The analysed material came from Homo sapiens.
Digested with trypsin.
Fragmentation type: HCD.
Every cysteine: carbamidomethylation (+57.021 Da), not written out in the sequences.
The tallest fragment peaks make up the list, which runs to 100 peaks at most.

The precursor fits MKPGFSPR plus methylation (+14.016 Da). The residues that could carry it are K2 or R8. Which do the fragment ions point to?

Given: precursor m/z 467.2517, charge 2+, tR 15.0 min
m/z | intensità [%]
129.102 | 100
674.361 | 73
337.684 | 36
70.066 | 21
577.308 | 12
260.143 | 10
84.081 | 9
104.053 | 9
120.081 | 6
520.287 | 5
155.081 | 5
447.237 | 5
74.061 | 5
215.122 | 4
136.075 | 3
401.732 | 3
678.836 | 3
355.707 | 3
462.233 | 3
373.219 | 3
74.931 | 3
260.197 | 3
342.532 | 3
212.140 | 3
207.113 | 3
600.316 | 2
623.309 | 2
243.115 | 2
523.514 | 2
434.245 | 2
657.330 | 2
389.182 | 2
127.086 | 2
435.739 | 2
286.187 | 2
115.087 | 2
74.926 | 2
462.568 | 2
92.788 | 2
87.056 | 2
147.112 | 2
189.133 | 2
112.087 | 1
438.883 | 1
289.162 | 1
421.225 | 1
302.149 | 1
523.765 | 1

The modification is assigned to R8: MKPGFSPR[Methyl]. The site that agrees with y6(2+) at 337.684, y5 at 577.308 and y6 at 674.361 is R8 and not K2.

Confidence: 99%
Identified fragments:
70.066	immonium P
84.081	immonium K-NH3
104.053	immonium M
120.081	immonium F
127.086	int(PG-CO)
155.081	int(PG)
189.133	y1
243.115	b2-NH3
260.143	b2
286.187	y2
302.149	int(PGF)
337.684	y6(2+)
373.219	y3
389.182	int(PGFS)
401.732	y7(2+)
520.287	y4
577.308	y5
657.330	y6-NH3
674.361	y6